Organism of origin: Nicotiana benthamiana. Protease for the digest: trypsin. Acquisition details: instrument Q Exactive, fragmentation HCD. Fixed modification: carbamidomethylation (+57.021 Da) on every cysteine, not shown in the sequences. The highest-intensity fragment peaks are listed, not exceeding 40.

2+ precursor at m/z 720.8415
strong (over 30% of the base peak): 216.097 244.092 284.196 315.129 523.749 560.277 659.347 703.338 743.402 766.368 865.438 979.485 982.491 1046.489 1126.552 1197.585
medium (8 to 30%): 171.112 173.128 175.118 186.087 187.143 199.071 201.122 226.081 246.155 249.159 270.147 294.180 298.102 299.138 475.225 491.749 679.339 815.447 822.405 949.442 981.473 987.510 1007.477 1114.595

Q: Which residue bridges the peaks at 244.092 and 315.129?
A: The distance between the peaks is 71.037, which fits the residue mass of alanine (A), 71.037.

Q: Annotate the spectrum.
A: a2 at 216.097 | b2-H2O at 226.081 | b2 at 244.092 | y2 at 294.180 | b3-NH3 at 298.102 | b3 at 315.129 | y6 at 679.339 | y7 at 766.368 | y8 at 865.438 | y9 at 979.485 | y10 at 1126.552 | y11 at 1197.585

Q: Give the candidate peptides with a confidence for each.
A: NEAFNVSNGDVFK (near certain, 99%)

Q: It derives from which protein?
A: 3-oxo-Delta(4,5)-steroid 5-beta-reductase-like (LOC104221872, A0A1U7W281, Nicotiana sylvestris), residues 270 to 282 (other genes whose proteins hold it: 2).

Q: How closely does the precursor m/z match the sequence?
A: We calculate m/z 720.8413, so the error is +0.2 ppm.

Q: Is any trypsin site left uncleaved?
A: No missed cleavages.